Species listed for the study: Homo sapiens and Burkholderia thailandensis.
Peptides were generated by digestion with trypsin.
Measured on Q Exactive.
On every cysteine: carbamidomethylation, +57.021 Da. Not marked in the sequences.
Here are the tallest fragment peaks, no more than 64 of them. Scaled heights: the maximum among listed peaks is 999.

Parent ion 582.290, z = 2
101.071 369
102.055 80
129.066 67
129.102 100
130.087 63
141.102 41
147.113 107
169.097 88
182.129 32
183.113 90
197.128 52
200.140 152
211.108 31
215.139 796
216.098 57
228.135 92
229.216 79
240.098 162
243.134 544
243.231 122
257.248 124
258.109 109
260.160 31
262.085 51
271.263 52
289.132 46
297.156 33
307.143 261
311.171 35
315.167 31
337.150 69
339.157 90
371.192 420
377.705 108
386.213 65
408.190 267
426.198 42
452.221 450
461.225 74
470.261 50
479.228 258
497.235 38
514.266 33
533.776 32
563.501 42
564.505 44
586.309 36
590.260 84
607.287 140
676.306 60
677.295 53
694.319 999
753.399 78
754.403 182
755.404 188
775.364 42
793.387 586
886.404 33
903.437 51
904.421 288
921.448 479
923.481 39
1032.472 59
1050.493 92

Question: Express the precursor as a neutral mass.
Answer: 1162.565 Da = 2 × (m/z − 1.00728).

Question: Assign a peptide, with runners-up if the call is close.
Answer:
* LEQVSQATCK (confidence 99%)

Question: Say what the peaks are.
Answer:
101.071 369 immonium Q
102.055 80 immonium E
129.066 67 ?
129.102 100 y1-H2O
130.087 63 y1-NH3
141.102 41 ?
147.113 107 y1
169.097 88 ?
182.129 32 ?
183.113 90 ?
197.128 52 ?
200.140 152 int. QV-CO
211.108 31 ?
215.139 796 a2
216.098 57 int. SQ
228.135 92 int. QV
229.216 79 ?
240.098 162 int. EQ-H2O
243.134 544 b2
243.231 122 ?
257.248 124 ?
258.109 109 int. EQ
260.160 31 ?
262.085 51 int. TC
271.263 52 ?
289.132 46 y2-H2O
297.156 33 int. QVS-H2O
307.143 261 y2
311.171 35 ?
315.167 31 int. QVS
337.150 69 ?
339.157 90 ?
371.192 420 b3
377.705 108 ?
386.213 65 ?
408.190 267 y3
426.198 42 ?
452.221 450 y8-H2O 2+
461.225 74 y8 2+
470.261 50 b4
479.228 258 y4
497.235 38 ?
514.266 33 ?
533.776 32 ?
563.501 42 ?
564.505 44 ?
586.309 36 ?
590.260 84 y5-NH3
607.287 140 y5
676.306 60 y6-H2O
677.295 53 y6-NH3
694.319 999 y6
753.399 78 ?
754.403 182 ?
755.404 188 ?
775.364 42 ?
793.387 586 y7
886.404 33 ?
903.437 51 y8-H2O
904.421 288 y8-NH3
921.448 479 y8
923.481 39 ?
1032.472 59 y9-H2O
1050.493 92 y9

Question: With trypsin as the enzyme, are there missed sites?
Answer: No.

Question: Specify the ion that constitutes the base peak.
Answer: At m/z 694.319 the ion is y6, which denotes the last 6 residues (SQATCK), charge 1+.

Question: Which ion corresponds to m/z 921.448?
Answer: The peak at m/z 921.448 is assigned to y8, which represents the last 8 residues (QVSQATCK), charge 1+.